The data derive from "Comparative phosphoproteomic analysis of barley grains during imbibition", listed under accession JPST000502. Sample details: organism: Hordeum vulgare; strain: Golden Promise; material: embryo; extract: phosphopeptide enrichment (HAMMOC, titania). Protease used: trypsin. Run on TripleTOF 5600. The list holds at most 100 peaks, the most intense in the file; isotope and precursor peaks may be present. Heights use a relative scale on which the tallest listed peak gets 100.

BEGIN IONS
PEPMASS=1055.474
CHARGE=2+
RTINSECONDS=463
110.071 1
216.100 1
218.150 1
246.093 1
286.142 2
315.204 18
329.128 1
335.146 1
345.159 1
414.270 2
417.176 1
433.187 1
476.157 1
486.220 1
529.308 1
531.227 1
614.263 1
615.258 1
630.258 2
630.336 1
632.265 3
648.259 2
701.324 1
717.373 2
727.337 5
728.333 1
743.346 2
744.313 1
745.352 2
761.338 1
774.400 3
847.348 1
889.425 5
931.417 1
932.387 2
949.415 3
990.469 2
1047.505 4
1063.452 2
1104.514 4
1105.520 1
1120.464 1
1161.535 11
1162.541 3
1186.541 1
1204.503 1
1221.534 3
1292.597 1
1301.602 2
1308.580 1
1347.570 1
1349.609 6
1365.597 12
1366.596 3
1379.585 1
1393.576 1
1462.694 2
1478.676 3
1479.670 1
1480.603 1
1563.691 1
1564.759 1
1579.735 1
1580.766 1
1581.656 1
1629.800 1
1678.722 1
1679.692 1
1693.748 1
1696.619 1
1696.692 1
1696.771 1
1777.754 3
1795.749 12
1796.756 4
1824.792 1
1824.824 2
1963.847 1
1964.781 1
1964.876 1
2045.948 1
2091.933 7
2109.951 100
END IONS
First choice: DAVMNTIGM(ox)GGGTN(deam)GSTDVPAK (very strong, 99%)
Chemical formula: C84H140N24O35S2; Monoisotopic mass: 2108.9354 Da; Cleavages seen: 19 of 21; Measured neutral mass: 2108.933 Da; Order not fixed by the main ion series: D1-V3
Labelled peaks:
216.100 int(NT)
218.150 y2
246.093 int(MN)
286.142 b3
315.204 y3
345.159 int(VMN)
414.270 y4
417.176 b4
529.308 y5
531.227 b5
614.263 b6-H2O
630.336 y6
632.265 b6
717.373 y7
727.337 b7-H2O
745.352 b7
774.400 y8
889.425 y9
931.417 b9-H2O
932.387 b9-NH3
949.415 b9
990.469 y10
1047.505 y11
1063.452 b11
1104.514 y12
1105.520 y12 isotope
1120.464 b12
1161.535 y13
1162.541 y13 isotope
1204.503 b13-NH3
1221.534 b13
1301.602 y15-CH4SO
1308.580 y14
1347.570 y15-H2O
1365.597 y15
1366.596 y15 isotope
1393.576 b15
1478.676 y16
1479.670 y16 isotope
1480.603 b16
1579.735 y17
1581.656 b17
1693.748 y18
1696.692 b18
1777.754 b19-H2O
1795.749 b19
1796.756 b19 isotope
1824.824 y19
1963.847 b21
2109.951 precursor